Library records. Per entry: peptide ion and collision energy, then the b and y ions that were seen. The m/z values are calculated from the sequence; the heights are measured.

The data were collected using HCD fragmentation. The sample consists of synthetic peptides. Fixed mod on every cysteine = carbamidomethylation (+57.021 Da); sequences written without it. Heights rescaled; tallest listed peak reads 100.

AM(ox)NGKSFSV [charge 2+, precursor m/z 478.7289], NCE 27
118.086:24 y1;205.118:41 y2;219.080:29 b2;333.123:6 b3;376.673:1 b7^2
390.144:2 b4;420.189:9 b8^2;439.219:2 y4;443.210:19 y8^2;518.239:3 b5
567.314:4 y5;605.271:6 b6;624.335:20 y6;738.378:100 y7;752.340:24 b7
839.372:23 b8;885.413:3 y8

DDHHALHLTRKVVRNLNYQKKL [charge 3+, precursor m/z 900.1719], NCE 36
253.093:9 b4^2;260.197:100 y2;368.120:92 b3;388.292:25 y3;505.179:32 b4
576.216:30 b5;662.847:3 b11^2;679.414:3 y5;689.300:13 b6;712.381:3 b12^2
826.359:4 b7;937.078:4 y15^2;1005.608:12 y16^2;1010.551:7 b17^2;1020.584:6 y8
1062.150:11 y17^2;1097.668:34 y18^2;1166.198:23 y19^2;1220.159:22 b20^2

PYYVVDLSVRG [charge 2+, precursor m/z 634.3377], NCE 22
261.123:65 b2;418.241:10 y4;424.187:40 b3;523.255:34 b4;531.325:12 y5
596.822:23 b10^2;622.324:13 b5;646.352:41 y6;737.350:10 b6;745.420:56 y7
844.489:41 y8;850.435:9 b7;1007.552:100 y9;1170.615:11 y10

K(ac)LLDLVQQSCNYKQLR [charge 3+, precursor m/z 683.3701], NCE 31
175.119:30 y1;284.197:56 b2;288.203:6 y2;397.281:20 b3;416.262:10 y3
512.308:7 b4;544.357:8 y4;625.392:6 b5;662.825:22 y10^2;712.359:33 y11^2
768.901:27 y12^2;821.463:19 y6;826.415:42 y13^2;882.957:100 y14^2;939.499:9 y15^2
981.493:11 y7;1068.526:46 y8;1196.584:46 y9;1324.643:36 y10

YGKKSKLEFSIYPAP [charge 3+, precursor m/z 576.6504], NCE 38
116.071:100 y1;187.108:8 y2;221.092:2 b2;284.160:5 y3;349.187:2 b3
467.771:3 b8^2;477.282:2 b4;541.306:7 b9^2;564.314:2 b5;584.822:17 b10^2
641.364:21 b11^2;692.409:3 b6;722.895:11 b12^2;805.493:4 b7;934.536:5 b8
1081.604:4 b9;1168.636:4 b10;1281.720:3 b11;1444.783:1 b12

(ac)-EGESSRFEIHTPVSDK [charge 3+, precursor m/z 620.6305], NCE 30
147.113:28 y1;229.082:14 b2;262.140:12 y2;273.150:4 y5^2;323.674:2 y6^2
349.172:32 y3;358.124:5 b3;392.203:26 y7^2;448.240:6 y4;448.745:13 y8^2
545.293:100 y5;607.775:34 b10^2;646.341:55 y6;658.299:29 b11^2;688.290:5 b6
706.826:2 b12^2;708.367:6 y12^2;751.884:33 y13^2;756.360:5 b13^2;783.400:20 y7
816.405:9 y14^2;835.358:6 b7;844.916:83 y15^2;857.389:21 b15^2;896.484:4 y8
964.401:51 b8;1077.485:51 b9;1214.544:4 b10;1315.591:3 b11

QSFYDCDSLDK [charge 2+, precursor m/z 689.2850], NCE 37
147.113:57 y1;216.098:29 b2;262.140:100 y2;363.166:16 b3;375.224:35 y3
462.256:79 y4;577.283:31 y5;737.313:72 y6;852.340:98 y7;1015.404:53 y8
1162.472:19 y9;1249.504:8 y10

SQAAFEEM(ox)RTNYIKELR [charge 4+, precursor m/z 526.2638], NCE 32
175.119:11 y1;216.098:100 b2;273.174:6 y4^2;287.135:19 b3;288.203:36 y2
329.716:4 y5^2;358.172:2 b4;411.248:4 y6^2;417.246:15 y3;447.243:5 y10^3
468.269:1 y7^2;490.257:5 y11^3;518.793:1 y8^2;533.272:12 y12^3;533.735:2 b9^2
545.341:43 y4;582.294:61 y13^3;596.844:6 y9^2;605.973:38 y14^3;629.652:39 y15^3
658.425:13 y5;670.361:12 y10^2;734.882:23 y11^2;799.404:38 y12^2;821.488:5 y6
872.938:26 y13^2;908.457:5 y14^2;935.531:2 y7;1066.462:1 b9

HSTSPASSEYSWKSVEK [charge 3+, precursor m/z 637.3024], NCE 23
147.113:19 y1;225.098:35 b2;276.155:6 y2;326.146:3 b3;413.178:11 b4
432.235:5 y7^2;442.691:3 b9^2;462.256:19 y4;513.766:32 y8^2;524.223:4 b10^2
581.268:14 b6;590.351:12 y5;621.804:12 y10^2;665.320:11 y11^2;668.300:6 b7
749.365:22 y13^2;768.342:5 b14^2;776.430:13 y6;792.881:15 y14^2;817.876:5 b15^2
843.404:71 y15^2;863.462:31 y7;882.397:17 b16^2;884.374:29 b9;886.921:100 y16^2
1026.526:25 y8

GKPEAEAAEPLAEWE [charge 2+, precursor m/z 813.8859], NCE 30
148.060:26 y1;186.124:15 b2;283.176:2 b3;334.140:100 y2;412.219:8 b4
442.211:3 b9^2;463.182:6 y3;483.256:6 b5;490.738:12 b10^2;534.219:5 y4
547.280:10 b11^2;582.798:10 b12^2;612.299:14 b6;647.304:6 y5;683.336:15 b7
740.359:3 b14^2;744.356:30 y6;754.373:17 b8;873.399:3 y7;883.416:68 b9
980.468:5 b10;1093.552:18 b11;1164.589:25 b12;1293.632:67 b13;1441.648:2 y13
1479.711:1 b14

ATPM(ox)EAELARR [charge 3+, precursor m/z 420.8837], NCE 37
173.092:43 b2;175.119:88 y1;258.174:32 y4^2;322.696:8 y5^2;331.220:2 y2
358.214:70 y6^2;402.257:8 y3;422.735:100 y7^2;496.253:48 y8^2;515.341:15 y4
544.779:18 y9^2;644.384:10 y5;715.421:15 y6;844.464:10 y7

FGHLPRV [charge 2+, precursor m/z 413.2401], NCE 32
205.097:4 b2;274.187:3 y2;311.195:74 y5^2;339.706:41 y6^2;342.156:43 b3
354.701:3 b6^2;371.240:99 y3;455.240:4 b4;484.324:100 y4;621.383:18 y5
678.405:25 y6

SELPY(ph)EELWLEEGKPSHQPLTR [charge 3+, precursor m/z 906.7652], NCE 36
175.119:10 y1;217.082:43 b2;330.166:2 b3;419.730:4 y7^2;468.257:12 y8^2
486.303:25 y4;532.304:4 y9^2;560.815:5 y10^2;614.362:12 y5;625.336:4 y11^2
689.857:5 y12^2;746.399:5 y13^2;751.421:7 y6;838.453:6 y7;839.439:10 y14^2
895.981:4 y15^2;935.506:100 y8;960.502:3 y16^2;1025.024:4 y17^2;1120.622:14 y10
1195.065:7 y19^2;1249.665:7 y11;1378.707:10 y12;1491.791:6 y13

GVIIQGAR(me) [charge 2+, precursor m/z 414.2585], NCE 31
157.097:16 b2;189.135:24 y1;260.172:2 y2;270.181:33 b3;279.672:6 y5^2
317.193:45 y3;445.252:100 y4;558.336:99 y5;671.420:40 y6